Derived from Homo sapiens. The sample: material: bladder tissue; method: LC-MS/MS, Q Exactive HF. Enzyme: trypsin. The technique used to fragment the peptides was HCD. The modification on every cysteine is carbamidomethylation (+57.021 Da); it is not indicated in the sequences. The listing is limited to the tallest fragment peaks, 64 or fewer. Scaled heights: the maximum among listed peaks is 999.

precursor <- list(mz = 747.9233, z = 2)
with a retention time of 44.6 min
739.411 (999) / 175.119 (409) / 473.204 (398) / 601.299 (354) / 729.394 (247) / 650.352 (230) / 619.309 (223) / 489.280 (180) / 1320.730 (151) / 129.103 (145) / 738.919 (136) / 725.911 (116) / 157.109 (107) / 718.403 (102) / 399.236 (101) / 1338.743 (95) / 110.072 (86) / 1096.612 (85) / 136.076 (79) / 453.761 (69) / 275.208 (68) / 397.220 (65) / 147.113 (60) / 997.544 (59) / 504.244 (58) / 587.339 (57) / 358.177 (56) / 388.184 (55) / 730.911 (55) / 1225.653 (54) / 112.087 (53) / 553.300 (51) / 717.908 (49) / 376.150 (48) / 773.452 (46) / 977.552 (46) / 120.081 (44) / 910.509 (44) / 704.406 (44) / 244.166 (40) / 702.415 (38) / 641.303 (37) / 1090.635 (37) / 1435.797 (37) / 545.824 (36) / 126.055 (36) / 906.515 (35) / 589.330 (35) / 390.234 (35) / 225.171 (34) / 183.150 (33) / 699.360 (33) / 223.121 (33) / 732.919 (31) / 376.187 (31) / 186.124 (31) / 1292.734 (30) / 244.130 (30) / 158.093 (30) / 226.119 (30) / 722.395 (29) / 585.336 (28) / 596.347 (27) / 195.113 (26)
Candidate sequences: {"RIEVSHALALTER": "very strong, 99%"}
Chemical formula: C64H111N21O20
Calculated monoisotopic mass: 1493.8314 Da
Intensity explained: 52%
Bond coverage: 12 of 12
Protein's organism: Homo sapiens
Order not fixed by the main ion series: none
Peak assignments: 110.072 = immonium H | 112.087 = immonium R-NH3 | 157.109 = y1-H2O | 158.093 = y1-NH3 | 175.119 = y1 | 388.184 = y3-NH3 | 397.220 = b7(2+) | 399.236 = b3 | 453.761 = b8(2+) | 489.280 = b9(2+) | 545.824 = b10(2+) | 585.336 = b5 | 587.339 = b11-H2O(2+) | 589.330 = y5 | 596.347 = b11(2+) | 702.415 = y6 | 722.395 = b6 | 738.919 = p-H2O(2+) | 739.411 = p-NH3(2+) | 773.452 = y7 | 906.515 = b8 | 910.509 = y8 | 977.552 = b9 | 997.544 = y9 | 1090.635 = b10 | 1096.612 = y10 | 1225.653 = y11 | 1292.734 = a12 | 1320.730 = b12 | 1338.743 = y12